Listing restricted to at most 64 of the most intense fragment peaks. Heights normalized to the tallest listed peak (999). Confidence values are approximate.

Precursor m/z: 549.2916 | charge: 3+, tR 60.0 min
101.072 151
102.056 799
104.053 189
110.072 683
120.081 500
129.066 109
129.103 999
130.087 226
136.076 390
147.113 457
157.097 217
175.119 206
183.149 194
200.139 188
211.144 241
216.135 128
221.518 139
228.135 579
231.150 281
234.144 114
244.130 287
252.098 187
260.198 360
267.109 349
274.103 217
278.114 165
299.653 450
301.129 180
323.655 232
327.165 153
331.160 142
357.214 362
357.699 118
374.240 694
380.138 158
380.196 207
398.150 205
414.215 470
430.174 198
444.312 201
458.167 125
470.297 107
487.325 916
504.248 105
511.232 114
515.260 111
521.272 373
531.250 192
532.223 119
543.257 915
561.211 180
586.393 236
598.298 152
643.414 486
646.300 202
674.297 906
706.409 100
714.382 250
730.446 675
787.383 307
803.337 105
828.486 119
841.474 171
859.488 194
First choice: LYHEMIESGVINLK, 0.99
Mods: none
Formula: C74H120N18O22S
Theoretical neutral mass: 1644.8545 Da
Error: -0.9 ppm
Explained intensity: 71%
Bond coverage: 11 of 13
Interpreted peaks:
129.10	y1-H2O
487.33	y4
543.26	b4
674.30	b5
102.06	imm. E
374.24	y3
110.07	imm. H
730.45	y7
228.14	IN internal
643.41	y6
414.22	b3
147.11	y1
136.08	imm. Y
357.21	y3-NH3
260.20	y2
267.11	HE internal
787.38	b6
244.13	SGV internal
586.39	y5
130.09	y1-NH3
274.10	ESG internal
157.10	GV internal
398.15	HEM internal
646.30	a5
430.17	YHE internal
859.49	y8
104.05	imm. M
200.14	IN-CO internal
561.21	YHEM internal
301.13	YH internal
841.47	y8-H2O
380.14	HEM-H2O internal
511.23	HEMI internal
515.26	a4
470.30	y4-NH3

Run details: In terms of species, the sample is from Homo sapiens. Sample conditions: material: liver tissue; method: LC-MS/MS, Q Exactive HF. Peptide fragmentation: HCD.